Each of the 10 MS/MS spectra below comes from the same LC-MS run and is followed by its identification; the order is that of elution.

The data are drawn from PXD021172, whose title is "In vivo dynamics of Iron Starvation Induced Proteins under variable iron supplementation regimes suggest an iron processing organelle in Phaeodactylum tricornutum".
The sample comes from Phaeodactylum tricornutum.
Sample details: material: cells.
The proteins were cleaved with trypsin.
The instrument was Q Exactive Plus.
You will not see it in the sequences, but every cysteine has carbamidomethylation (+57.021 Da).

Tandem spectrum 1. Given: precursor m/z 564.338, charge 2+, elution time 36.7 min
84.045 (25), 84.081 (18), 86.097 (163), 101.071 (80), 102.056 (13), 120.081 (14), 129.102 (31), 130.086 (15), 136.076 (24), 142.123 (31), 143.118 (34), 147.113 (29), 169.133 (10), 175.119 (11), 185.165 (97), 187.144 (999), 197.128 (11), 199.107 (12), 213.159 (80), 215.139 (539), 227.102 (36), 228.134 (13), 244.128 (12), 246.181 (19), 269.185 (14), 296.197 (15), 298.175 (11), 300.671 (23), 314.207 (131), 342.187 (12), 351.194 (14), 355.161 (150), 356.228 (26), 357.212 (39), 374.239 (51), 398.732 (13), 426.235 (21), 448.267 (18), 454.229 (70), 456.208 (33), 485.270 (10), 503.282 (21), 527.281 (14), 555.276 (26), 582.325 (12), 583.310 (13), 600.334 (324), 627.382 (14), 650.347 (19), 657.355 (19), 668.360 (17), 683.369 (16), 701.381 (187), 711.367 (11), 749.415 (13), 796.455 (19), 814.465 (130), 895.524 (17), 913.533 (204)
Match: TIVLTPEQVK 99%
Theoretical neutral mass: 1126.6598 Da; Share of listed intensity explained: 92%; Bond coverage: 8 of 9; Stretches of unproven order: T1-I2
Peak annotations:
y(1): 147.11
y(2): 246.18
y(3): 374.24
y(4): 503.28
y(5): 600.33
y(5)^2: 300.67
y(6): 701.38
y(6)^2: 351.19
y(7): 814.47
y(8): 913.53
b(2): 215.14
b(3): 314.21
y(1)-H2O: 129.10
y(1)-NH3: 130.09
y(3)-H2O: 356.23
y(3)-NH3: 357.21
y(4)-H2O: 485.27
y(5)-H2O: 582.33
y(5)-NH3: 583.31
y(6)-H2O: 683.37
y(6)-H2O^2: 342.19
y(7)-H2O: 796.46
y(7)-H2O^2: 398.73
y(8)-H2O: 895.52
y(8)-H2O^2: 448.27
b(2)-H2O: 197.13
b(3)-H2O: 296.20
a(2): 187.14
internal-IV-CO: 185.17
internal-TP: 199.11
internal-IV: 213.16
internal-PE: 227.10
internal-QV: 228.13
internal-PEQ: 355.16
internal-PEQV: 454.23
internal-TPEQ: 456.21
imm(E-H2O): 84.05
imm(K-NH3): 84.08
imm(L/I): 86.10
imm(Q): 101.07
imm(E): 102.06

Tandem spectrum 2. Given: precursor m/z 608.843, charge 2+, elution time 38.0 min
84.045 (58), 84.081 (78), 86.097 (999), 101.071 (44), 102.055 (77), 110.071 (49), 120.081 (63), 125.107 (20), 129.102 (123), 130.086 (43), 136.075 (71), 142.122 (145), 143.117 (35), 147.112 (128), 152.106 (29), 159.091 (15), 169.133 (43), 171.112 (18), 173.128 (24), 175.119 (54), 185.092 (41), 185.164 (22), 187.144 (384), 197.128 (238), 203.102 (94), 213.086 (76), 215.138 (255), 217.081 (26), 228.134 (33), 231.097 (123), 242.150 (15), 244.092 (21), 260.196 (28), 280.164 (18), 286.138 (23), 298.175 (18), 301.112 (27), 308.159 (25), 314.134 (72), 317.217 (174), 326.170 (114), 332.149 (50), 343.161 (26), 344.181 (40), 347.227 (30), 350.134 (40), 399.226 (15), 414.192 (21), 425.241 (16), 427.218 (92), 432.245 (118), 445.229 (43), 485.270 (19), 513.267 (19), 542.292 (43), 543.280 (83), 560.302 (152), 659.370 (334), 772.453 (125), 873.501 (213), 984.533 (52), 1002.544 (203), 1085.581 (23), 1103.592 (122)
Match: ITETIVQDGLK 99%
Theoretical neutral mass: 1215.6711 Da; Share of listed intensity explained: 84%; Bond coverage: 10 of 10; Stretches of unproven order: none
Peak annotations:
y(1): 147.11
y(2): 260.20
y(3): 317.22
y(4): 432.25
y(5): 560.30
y(6): 659.37
y(7): 772.45
y(8): 873.50
y(9): 1002.54
y(10): 1103.59
b(2): 215.14
b(3): 344.18
b(4): 445.23
y(1)-H2O: 129.10
y(1)-NH3: 130.09
y(5)-H2O: 542.29
y(5)-NH3: 543.28
y(9)-H2O: 984.53
y(10)-H2O: 1085.58
b(2)-H2O: 197.13
b(3)-H2O: 326.17
b(4)-H2O: 427.22
a(2): 187.14
internal-GL-CO: 143.12
internal-GL: 171.11
internal-TE-CO: 203.10
internal-TE-H2O: 213.09
internal-VQ: 228.13
internal-TE: 231.10
internal-QD: 244.09
internal-DGL: 286.14
internal-QDG: 301.11
internal-VQD: 343.16
imm(E-H2O): 84.05
imm(K-NH3): 84.08
imm(L/I): 86.10
imm(Q): 101.07
imm(E): 102.06

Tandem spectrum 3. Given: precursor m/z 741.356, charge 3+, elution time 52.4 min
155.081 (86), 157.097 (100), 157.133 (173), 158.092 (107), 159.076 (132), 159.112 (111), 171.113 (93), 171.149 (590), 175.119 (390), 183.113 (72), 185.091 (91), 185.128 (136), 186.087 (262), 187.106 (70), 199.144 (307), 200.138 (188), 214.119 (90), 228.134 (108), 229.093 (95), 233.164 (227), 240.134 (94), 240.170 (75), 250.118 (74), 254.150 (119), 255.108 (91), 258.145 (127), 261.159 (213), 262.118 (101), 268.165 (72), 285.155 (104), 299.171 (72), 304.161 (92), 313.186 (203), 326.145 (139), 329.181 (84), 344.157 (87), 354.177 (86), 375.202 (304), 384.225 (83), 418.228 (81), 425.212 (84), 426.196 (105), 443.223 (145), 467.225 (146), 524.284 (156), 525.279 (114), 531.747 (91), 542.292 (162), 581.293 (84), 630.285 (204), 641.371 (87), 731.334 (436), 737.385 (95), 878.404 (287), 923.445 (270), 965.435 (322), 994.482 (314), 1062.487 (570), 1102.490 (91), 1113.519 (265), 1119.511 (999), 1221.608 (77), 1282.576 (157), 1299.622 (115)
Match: VVNASAVANNYGPSFTYYER 99%
Theoretical neutral mass: 2221.0440 Da; Share of listed intensity explained: 62%; Bond coverage: 14 of 19; Stretches of unproven order: S5-A6, V7-N10
Peak annotations:
y(1): 175.12
y(2): 304.16
y(3): 467.23
y(4): 630.29
y(5): 731.33
y(6): 878.40
y(7): 965.44
y(8): 1062.49
y(8)^2: 531.75
y(9): 1119.51
y(10): 1282.58
b(2): 199.14
b(3): 313.19
b(4): 384.23
b(6): 542.29
y(1)-NH3: 158.09
y(9)-NH3: 1102.49
b(6)-H2O: 524.28
a(2): 171.15
internal-GP: 155.08
internal-PS-CO: 157.10
internal-AS: 159.08
internal-AV: 171.11
internal-PS: 185.09
internal-NA: 186.09
internal-VN: 214.12
internal-NN: 229.09
internal-SAV-H2O: 240.13
internal-SAV: 258.15
internal-VNA: 285.16
internal-ASAV: 329.18
internal-NASA: 344.16
Another precursor seems to contribute: LFNIAGEGVYEAAK (2+), giving b(2) 261.16, b(3) 375.20, y(4) 418.23, y(5) 581.29, y(7) 737.39, y(9) 923.45, y(10) 994.48, y(12) 1221.61

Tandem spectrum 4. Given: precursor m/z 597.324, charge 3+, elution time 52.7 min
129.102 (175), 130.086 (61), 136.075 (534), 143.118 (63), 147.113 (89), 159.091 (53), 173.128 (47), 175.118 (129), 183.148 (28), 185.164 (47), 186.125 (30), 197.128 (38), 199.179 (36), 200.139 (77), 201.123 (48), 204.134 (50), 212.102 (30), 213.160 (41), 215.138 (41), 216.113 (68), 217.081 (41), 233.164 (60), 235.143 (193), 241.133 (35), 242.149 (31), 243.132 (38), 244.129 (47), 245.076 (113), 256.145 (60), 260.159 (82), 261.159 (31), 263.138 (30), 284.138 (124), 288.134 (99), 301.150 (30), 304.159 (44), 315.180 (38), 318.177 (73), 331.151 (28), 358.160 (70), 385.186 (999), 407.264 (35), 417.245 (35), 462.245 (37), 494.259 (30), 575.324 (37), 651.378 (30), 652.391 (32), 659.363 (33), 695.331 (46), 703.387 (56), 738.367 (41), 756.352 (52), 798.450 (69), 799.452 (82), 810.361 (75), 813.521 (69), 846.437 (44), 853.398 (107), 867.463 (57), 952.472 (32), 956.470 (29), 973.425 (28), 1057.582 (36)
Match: YVDEILEDPTKINLK 90%
Theoretical neutral mass: 1788.9509 Da; Share of listed intensity explained: 26%; Bond coverage: 4 of 14; Stretches of unproven order: Y1-V2, D3-L6, E7-D8, P9-L14
Peak annotations:
y(1): 147.11
y(7): 813.52
y(7)^2: 407.26
y(9): 1057.58
b(2): 263.14
y(1)-H2O: 129.10
y(1)-NH3: 130.09
a(2): 235.14
internal-DEI: 358.16
imm(Y): 136.08

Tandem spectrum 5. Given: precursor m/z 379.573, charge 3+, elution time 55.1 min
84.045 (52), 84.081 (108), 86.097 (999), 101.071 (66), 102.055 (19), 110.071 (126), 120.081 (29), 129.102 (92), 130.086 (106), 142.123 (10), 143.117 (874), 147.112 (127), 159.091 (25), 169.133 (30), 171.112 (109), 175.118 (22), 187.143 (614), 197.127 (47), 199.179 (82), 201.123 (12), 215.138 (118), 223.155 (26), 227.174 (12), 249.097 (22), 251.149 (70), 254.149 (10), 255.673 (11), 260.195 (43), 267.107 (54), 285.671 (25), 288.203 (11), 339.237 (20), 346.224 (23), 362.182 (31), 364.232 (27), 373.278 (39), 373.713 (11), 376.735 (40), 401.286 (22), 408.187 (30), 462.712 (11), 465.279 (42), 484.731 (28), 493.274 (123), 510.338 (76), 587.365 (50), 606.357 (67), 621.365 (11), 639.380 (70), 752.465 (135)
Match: GLTLLEHLIK 99%
Theoretical neutral mass: 1135.6965 Da; Share of listed intensity explained: 88%; Bond coverage: 7 of 9; Stretches of unproven order: G1-L2, T3-L4
Peak annotations:
y(1): 147.11
y(2): 260.20
y(3): 373.28
y(3)^2: 187.14
y(4): 510.34
y(4)^2: 255.67
y(5): 639.38
y(6): 752.47
y(6)^2: 376.74
b(2): 171.11
y(1)-H2O: 129.10
y(1)-NH3: 130.09
y(5)-H2O: 621.37
b(3)-H2O: 254.15
b(7)-H2O^2: 373.71
a(2): 143.12
internal-LT-H2O: 197.13
internal-LL-CO: 199.18
internal-LT: 215.14
internal-HL-CO: 223.16
internal-LL: 227.17
internal-EH-H2O: 249.10
internal-HL: 251.15
internal-EH: 267.11
internal-HLI: 364.23
internal-LLEH: 493.27
imm(E-H2O): 84.05
imm(K-NH3): 84.08
imm(L/I): 86.10
imm(E): 102.06
imm(H): 110.07

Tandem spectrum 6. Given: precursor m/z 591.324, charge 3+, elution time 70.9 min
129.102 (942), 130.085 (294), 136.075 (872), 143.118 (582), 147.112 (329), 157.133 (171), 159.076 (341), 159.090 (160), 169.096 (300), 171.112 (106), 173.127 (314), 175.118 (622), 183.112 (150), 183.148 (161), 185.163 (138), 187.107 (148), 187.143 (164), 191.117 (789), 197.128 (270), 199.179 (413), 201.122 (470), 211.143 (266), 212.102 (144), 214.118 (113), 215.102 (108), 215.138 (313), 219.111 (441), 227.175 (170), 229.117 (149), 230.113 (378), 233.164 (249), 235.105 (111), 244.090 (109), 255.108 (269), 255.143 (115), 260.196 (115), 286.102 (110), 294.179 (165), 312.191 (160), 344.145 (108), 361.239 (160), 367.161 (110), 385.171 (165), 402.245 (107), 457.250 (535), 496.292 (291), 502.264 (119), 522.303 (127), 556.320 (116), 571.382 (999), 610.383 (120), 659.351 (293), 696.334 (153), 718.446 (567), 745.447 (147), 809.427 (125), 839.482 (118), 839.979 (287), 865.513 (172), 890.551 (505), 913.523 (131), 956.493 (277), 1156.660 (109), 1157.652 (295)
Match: FASAVTTGTAFFPLTIK 90%
Theoretical neutral mass: 1770.9556 Da; Share of listed intensity explained: 33%; Bond coverage: 7 of 16; Stretches of unproven order: F1-A2, S3-A10, P13-L14
Peak annotations:
y(1): 147.11
y(2): 260.20
y(3): 361.24
y(5): 571.38
y(6): 718.45
y(7): 865.51
b(2): 219.11
y(1)-H2O: 129.10
y(1)-NH3: 130.09
a(2): 191.12
internal-ASA-H2O: 212.10
internal-ASA: 230.11
internal-PLT-H2O: 294.18
internal-PLT: 312.19

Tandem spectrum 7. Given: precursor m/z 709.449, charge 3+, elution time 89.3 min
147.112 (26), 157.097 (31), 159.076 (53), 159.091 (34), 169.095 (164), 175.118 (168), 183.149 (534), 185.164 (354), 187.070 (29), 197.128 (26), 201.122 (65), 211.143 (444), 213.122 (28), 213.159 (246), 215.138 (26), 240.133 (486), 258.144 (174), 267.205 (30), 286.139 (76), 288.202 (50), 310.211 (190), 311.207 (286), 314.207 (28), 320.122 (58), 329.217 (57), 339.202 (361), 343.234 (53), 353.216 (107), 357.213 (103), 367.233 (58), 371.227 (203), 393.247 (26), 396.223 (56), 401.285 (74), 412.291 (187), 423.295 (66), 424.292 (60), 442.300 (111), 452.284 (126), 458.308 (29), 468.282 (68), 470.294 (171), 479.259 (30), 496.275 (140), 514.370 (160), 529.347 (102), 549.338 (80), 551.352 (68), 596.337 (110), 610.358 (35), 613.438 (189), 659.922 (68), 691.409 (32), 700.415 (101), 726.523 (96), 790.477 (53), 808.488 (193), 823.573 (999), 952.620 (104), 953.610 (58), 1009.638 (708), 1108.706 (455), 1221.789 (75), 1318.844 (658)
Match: IVTGVPAAVPIVGEPLVLILR 99%
Theoretical neutral mass: 2125.3238 Da; Share of listed intensity explained: 86%; Bond coverage: 16 of 20; Stretches of unproven order: I1-V2, P6-V9
Peak annotations:
y(1): 175.12
y(2): 288.20
y(3): 401.29
y(4): 514.37
y(5): 613.44
y(6): 726.52
y(7): 823.57
y(7)^2: 412.29
y(8): 952.62
y(9): 1009.64
y(10): 1108.71
y(11): 1221.79
y(12): 1318.84
y(12)^2: 659.92
b(2): 213.16
b(3): 314.21
b(4): 371.23
b(5): 470.29
b(9): 808.49
b(4)-H2O: 353.22
b(5)-H2O: 452.28
b(6)-H2O: 549.34
b(8)-H2O: 691.41
b(9)-H2O: 790.48
a(2): 185.16
a(4): 343.23
a(5): 442.30
internal-GV: 157.10
internal-TG: 159.08
internal-PI-CO: 183.15
internal-GE: 187.07
internal-VP: 197.13
internal-VT: 201.12
internal-PI: 211.14
internal-PAA: 240.13
internal-VTG: 258.14
internal-VGE: 286.14
internal-VPI: 310.21
internal-VPAA: 339.20
internal-VTGV: 357.21
internal-PIVG: 367.23
internal-PLVL: 423.30
internal-PIVGE: 496.28

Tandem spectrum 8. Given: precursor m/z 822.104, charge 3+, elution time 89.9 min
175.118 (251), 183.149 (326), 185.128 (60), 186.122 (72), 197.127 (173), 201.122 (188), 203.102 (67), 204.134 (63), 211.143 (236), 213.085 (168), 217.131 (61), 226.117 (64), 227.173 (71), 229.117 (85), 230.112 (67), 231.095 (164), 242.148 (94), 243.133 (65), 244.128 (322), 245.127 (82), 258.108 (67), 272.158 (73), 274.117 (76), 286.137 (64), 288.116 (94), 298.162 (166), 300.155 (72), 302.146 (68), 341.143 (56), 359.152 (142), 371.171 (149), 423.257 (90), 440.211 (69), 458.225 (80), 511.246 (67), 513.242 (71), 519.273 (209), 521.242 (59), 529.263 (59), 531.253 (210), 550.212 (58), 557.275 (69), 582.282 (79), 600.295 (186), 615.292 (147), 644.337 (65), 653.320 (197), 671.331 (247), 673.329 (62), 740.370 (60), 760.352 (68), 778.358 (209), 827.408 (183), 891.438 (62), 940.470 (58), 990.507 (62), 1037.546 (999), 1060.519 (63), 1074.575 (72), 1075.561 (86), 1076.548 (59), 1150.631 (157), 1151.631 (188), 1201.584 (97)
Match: TEGAVAAAPFGSAAILPISWMYIK 99%
Theoretical neutral mass: 2463.2872 Da; Share of listed intensity explained: 69%; Bond coverage: 13 of 23; Stretches of unproven order: T1-E2, P9-A14, P17-I18, W20-M21, Y22-K24
Peak annotations:
y(3): 423.26
y(5): 740.37
y(6): 827.41
y(8): 1037.55
y(8)^2: 519.27
y(9): 1150.63
b(2): 231.10
b(3): 288.12
b(4): 359.15
b(5): 458.23
b(6): 529.26
b(7): 600.30
b(8): 671.33
b(14): 1201.58
b(2)-H2O: 213.09
b(4)-H2O: 341.14
b(5)-H2O: 440.21
b(6)-H2O: 511.25
b(7)-H2O: 582.28
b(8)-H2O: 653.32
a(2): 203.10
internal-LP-CO: 183.15
internal-AI: 185.13
internal-IS: 201.12
internal-LP: 211.14
internal-PF-CO: 217.13
internal-IL: 227.17
internal-SAA: 230.11
internal-AVA: 242.15
internal-PF: 245.13
internal-EGA: 258.11
internal-SW: 274.12
internal-PFG: 302.15
internal-PFGSAA: 531.25
internal-PISWM: 615.29
internal-PISWMY: 778.36
y(9)+i: 1151.63

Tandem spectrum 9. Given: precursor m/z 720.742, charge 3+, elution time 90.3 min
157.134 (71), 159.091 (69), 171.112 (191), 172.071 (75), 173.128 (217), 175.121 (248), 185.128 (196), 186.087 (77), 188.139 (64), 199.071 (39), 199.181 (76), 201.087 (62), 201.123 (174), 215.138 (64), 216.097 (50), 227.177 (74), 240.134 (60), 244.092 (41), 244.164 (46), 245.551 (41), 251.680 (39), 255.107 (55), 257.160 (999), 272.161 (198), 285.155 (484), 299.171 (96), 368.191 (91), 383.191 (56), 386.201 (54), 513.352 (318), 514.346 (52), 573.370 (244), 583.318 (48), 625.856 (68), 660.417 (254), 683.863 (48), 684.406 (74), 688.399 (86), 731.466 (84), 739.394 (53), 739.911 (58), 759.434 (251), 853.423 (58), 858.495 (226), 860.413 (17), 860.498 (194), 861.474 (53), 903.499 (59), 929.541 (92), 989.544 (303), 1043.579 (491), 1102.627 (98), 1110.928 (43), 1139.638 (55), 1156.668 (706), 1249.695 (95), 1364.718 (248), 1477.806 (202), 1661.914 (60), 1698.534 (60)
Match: LGQSIAIIDFLEEAFPLRK 99%
Theoretical neutral mass: 2159.1990 Da; Share of listed intensity explained: 29%; Bond coverage: 13 of 18; Stretches of unproven order: L1-G2, A6-I7, P16-K19
Peak annotations:
y(4): 513.35
y(5): 660.42
y(6): 731.47
y(7): 860.50
y(8): 989.54
y(9): 1102.63
y(10): 1249.70
y(11): 1364.72
y(12): 1477.81
y(12)^2: 739.39
y(14): 1661.91
b(2): 171.11
b(3): 299.17
b(4): 386.20
b(4)-H2O: 368.19
internal-SIA: 272.16

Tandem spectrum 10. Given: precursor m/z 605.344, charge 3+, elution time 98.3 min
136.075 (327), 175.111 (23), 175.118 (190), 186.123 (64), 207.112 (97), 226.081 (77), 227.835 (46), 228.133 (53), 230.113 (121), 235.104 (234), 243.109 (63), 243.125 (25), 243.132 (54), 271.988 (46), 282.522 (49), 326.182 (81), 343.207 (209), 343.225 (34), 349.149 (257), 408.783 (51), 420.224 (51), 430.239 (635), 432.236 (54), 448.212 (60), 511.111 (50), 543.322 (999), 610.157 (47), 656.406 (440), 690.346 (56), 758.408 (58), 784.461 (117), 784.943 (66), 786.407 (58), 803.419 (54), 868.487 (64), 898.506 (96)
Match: YANVLELLNQLISPAR 99%
Theoretical neutral mass: 1813.0098 Da; Share of listed intensity explained: 83%; Bond coverage: 12 of 15; Stretches of unproven order: Y1-A2, L5-E6, P14-A15
Peak annotations:
y(1): 175.12
y(3): 343.21
y(4): 430.24
y(5): 543.32
y(6): 656.41
y(7): 784.46
y(8): 898.51
b(2): 235.10
b(3): 349.15
b(4): 448.21
b(6): 690.35
b(7): 803.42
y(3)-NH3: 326.18
b(7)-NH3: 786.41
a(2): 207.11
a(4): 420.22
internal-LN: 228.13
internal-NQ: 243.11
internal-LE: 243.13
imm(Y): 136.08